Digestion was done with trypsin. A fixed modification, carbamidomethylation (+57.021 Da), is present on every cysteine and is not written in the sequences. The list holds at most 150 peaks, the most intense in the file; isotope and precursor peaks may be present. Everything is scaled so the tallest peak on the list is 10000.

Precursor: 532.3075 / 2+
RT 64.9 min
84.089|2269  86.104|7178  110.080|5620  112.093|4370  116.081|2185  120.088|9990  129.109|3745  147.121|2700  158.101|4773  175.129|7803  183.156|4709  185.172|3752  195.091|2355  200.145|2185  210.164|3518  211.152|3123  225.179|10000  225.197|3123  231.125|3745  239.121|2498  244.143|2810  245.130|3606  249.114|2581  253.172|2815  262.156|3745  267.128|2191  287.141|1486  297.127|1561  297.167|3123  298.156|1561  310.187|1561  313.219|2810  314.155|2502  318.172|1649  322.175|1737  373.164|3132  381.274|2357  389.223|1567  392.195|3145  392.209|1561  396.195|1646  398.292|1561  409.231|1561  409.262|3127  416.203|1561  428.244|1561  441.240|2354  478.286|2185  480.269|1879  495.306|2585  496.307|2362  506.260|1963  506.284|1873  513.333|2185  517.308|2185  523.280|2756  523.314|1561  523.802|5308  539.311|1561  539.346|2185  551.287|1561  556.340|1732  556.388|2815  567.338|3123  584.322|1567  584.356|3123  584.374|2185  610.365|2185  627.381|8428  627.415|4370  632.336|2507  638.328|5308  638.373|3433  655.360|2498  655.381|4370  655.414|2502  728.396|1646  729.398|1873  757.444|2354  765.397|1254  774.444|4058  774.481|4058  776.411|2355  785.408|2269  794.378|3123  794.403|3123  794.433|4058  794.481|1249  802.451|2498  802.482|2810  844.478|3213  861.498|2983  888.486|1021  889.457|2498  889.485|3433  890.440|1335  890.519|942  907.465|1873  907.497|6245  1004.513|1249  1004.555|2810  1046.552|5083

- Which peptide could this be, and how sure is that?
  * RLGVSAAFSR	almost certain

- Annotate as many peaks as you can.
  244.143: y(2)-H2O; 262.156: y(2); 310.187: b(3)-NH3; 392.195: y(3)-NH3; 409.262: b(4)-NH3; 495.306: b(5)-H2O; 551.287: y(5); 584.356: b(6); 638.328: y(6); 638.373: b(7)-NH3; 655.381: b(7); 776.411: y(8)-H2O; 794.403: y(8); 802.451: b(8); 889.485: b(9); 907.497: y(9)

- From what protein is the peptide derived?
  Valine--tRNA ligase (valS, P56000, Helicobacter pylori), residues 139 to 148.

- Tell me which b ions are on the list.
  b6, b7, b8 and b9.

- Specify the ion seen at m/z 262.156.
  mz=262.156; ion=y(2); description=the last 2 residues (SR), charge 1+

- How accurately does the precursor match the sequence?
  Error in ppm: +6.6 (calculated m/z 532.3040).